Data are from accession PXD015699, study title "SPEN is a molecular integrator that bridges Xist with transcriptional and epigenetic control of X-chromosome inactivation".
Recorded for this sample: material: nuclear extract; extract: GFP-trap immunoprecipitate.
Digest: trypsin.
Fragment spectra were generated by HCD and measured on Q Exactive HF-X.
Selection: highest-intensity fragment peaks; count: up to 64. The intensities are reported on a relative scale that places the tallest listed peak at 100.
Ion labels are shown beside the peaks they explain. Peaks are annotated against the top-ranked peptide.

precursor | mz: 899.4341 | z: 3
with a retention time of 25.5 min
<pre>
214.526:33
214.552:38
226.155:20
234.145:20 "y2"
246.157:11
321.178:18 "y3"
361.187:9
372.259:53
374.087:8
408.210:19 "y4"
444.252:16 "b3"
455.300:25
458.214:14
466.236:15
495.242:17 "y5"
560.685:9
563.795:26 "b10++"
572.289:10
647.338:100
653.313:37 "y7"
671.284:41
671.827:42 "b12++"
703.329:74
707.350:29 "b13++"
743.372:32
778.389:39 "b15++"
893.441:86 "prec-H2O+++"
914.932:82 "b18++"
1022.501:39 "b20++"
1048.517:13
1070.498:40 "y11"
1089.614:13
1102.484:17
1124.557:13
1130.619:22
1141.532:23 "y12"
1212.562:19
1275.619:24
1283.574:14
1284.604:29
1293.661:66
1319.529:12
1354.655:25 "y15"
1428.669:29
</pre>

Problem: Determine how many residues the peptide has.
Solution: Its length is 27 residues.

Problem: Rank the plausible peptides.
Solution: RMRPSSNTPVSEAAAASDSKGTSSSSK
Certainty: 99%
Not ruled out: none close

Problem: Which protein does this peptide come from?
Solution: Zinc finger protein 609 (Znf609, Q8BZ47), residues 374 to 400 (shared; other genes: 1).